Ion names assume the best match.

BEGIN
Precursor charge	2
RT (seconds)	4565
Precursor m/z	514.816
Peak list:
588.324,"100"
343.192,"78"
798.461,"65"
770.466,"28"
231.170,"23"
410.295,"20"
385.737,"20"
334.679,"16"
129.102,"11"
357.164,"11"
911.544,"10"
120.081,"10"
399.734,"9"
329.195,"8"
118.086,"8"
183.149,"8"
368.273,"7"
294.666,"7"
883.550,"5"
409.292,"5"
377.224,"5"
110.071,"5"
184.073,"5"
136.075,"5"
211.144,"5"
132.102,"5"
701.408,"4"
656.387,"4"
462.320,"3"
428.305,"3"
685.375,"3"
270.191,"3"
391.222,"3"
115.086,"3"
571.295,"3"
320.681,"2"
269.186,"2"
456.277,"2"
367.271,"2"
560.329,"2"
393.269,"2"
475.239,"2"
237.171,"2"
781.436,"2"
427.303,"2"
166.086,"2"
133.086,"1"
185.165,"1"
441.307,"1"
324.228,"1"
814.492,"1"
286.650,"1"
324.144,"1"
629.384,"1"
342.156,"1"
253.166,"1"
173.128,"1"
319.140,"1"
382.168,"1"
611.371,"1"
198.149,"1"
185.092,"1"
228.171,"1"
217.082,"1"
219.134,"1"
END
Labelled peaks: y1 (118.086) | y2 (231.170) | b4 (441.307) | y5 (588.324) | b6 (685.375) | y6 (701.408) | a7 (770.466) | b7 (798.461) | y7 (814.492) | a8 (883.550) | b8 (911.544)
Candidates: {"TLLLEDILV": "98%"}
Elemental formula: C48H85N9O15 | Calculated mass: 1027.6165 Da | Protein's organism: Homo sapiens | Precursor neutral mass: 1027.617 Da | Order taken from the database: T1-L2, E5-D6

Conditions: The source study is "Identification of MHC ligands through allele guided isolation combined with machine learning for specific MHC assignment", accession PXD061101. The sample is from Homo sapiens. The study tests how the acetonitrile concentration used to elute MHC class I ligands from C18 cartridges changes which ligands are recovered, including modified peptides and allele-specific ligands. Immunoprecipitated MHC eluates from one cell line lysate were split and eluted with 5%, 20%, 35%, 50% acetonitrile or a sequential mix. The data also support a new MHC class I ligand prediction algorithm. Sample conditions: strain: LP-1; material: cell line MHC class I immunopeptides; extract: sequential acetonitrile elution (mix). The peptides were analyzed without enzymatic digestion. Measured on Q Exactive (HCD).